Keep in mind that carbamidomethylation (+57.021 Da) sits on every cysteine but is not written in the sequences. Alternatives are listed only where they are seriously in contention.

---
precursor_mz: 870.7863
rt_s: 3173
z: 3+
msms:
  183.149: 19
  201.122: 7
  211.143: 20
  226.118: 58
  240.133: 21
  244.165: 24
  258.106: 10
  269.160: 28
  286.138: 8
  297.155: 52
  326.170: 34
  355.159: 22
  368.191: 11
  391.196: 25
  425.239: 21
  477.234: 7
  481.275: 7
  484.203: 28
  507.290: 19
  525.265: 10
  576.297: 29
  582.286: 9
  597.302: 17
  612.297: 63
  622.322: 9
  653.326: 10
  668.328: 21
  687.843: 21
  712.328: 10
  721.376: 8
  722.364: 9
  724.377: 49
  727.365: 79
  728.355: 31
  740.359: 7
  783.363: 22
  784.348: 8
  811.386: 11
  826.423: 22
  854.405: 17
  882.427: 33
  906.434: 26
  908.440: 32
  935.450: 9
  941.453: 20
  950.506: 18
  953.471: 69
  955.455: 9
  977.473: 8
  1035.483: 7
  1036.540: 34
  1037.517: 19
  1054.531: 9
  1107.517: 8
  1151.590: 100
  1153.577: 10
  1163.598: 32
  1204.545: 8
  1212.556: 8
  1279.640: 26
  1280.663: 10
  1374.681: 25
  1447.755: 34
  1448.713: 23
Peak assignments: y2 = 244.17 | y6 = 727.37 | y7 = 826.42 | y8 = 941.45 | y9 = 1054.53 | y10 = 1151.59 | y10++ = 576.30 | y12 = 1279.64 | y14 = 1447.76 | y14++ = 724.38 | b3 = 286.14 | b6 = 525.27 | b7 = 582.29 | b8 = 653.33 | b9 = 740.36 | b10 = 811.39 | b11 = 882.43 | b12 = 953.47 | b14 = 1163.60 | y5-H2O = 612.30 | y9-H2O = 1036.54 | y9-NH3 = 1037.52 | b12-H2O = 935.45 | internal-PL-CO = 183.15 | internal-PL = 211.14 | internal-PAG = 226.12 | internal-PAA = 240.13 | internal-EQ = 258.11 | internal-PAAG = 297.16 | internal-PLD = 326.17 | internal-PEQ = 355.16 | internal-PAAGA = 368.19 | internal-PLDV = 425.24 | internal-PEQE = 484.20 | internal-PLPAGA = 507.29
Proposed peptides:
#1 AVDPAAGASAAAPLPAGAPLDVPEQEKP (99%)
PTMs: none
Theoretical neutral mass: 2609.3337 Da
Matched intensity: 70%
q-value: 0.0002
From protein: NifU-like protein putative role in Fe-S cluster formation (FRAAL4558, Q0RH34)
Residues: 137-164
Species: Frankia alni
Order not fixed by the main ion series: A1-D3, P4-A6, P13-L14, P15-A16, G17-A18, P23-E26, K27-P28

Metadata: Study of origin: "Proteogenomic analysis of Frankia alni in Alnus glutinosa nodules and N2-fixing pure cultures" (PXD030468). Sample species: Frankia alni. Conditions of this sample: strain: ACN14a. The digest was prepared with trypsin. The mass spectrometer was Q Exactive HF.